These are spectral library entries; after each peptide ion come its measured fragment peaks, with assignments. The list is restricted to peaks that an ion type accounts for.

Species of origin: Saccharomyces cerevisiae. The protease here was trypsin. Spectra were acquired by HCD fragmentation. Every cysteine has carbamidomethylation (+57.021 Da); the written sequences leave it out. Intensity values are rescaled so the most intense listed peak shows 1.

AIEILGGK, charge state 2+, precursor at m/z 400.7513
84.045=0.058 [imm E-H2O]
84.081=0.158 [imm K-NH3]
86.097=1.000 [imm L/I]
101.108=0.013 [imm K]
102.056=0.051 [imm E]
129.103=0.190 [y1-H2O]
130.087=0.097 [y1-NH3]
143.119=0.015 [int(LG-CO)]
147.114=0.173 [y1]
157.135=0.699 [a2]
171.114=0.013 [int(LG)]
185.130=0.146 [b2]
186.126=0.035 [y2-H2O]
187.110=0.023 [y2-NH3]
199.183=0.073 [int(IL-CO)]
204.136=0.094 [y2]
215.141=0.112 [int(IE-CO)]
225.126=0.017 [int(IE-H2O)]
227.178=0.032 [int(IL)]
228.136=0.017 [int(LGG)]
243.136=0.096 [int(IE)]
261.158=0.291 [y3]
300.174=0.025 [y6-NH3 2+]
314.174=0.029 [b3]
374.244=0.234 [y4]
487.329=0.094 [y5]
598.362=0.074 [y6-H2O]
616.372=0.286 [y6]
729.458=0.012 [y7]
Match confidence: 99%

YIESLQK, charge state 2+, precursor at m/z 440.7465
84.045=0.033 [imm E-H2O]
84.081=0.043 [imm K-NH3]
86.097=0.518 [imm L/I]
101.072=0.057 [imm Q]
102.056=0.010 [imm E]
129.103=0.079 [y1-H2O]
130.087=0.030 [y1-NH3]
136.077=1.000 [imm Y]
147.114=0.055 [y1]
173.130=0.015 [int(SL-CO)]
199.074=0.019 [int(ES-H2O)]
201.126=0.023 [int(SL)]
215.141=0.012 [int(IE-CO)]
217.084=0.023 [int(ES)]
242.153=0.040 [int(LQ)]
243.136=0.019 [int(IE)]
249.162=0.427 [a2]
257.164=0.061 [y2-H2O]
258.148=0.107 [y2-NH3]
275.174=0.078 [y2]
277.158=0.043 [b2]
312.159=0.063 [int(IES-H2O)]
329.186=0.033 [int(SLQ)]
330.170=0.039 [int(IES)]
388.260=0.039 [y3]
458.230=0.016 [int(ESLQ)]
475.293=0.083 [y4]
586.326=0.069 [y5-H2O]
604.337=0.222 [y5]
717.359=0.030 [b6-NH3]
717.423=0.070 [y6]
Match confidence: 99%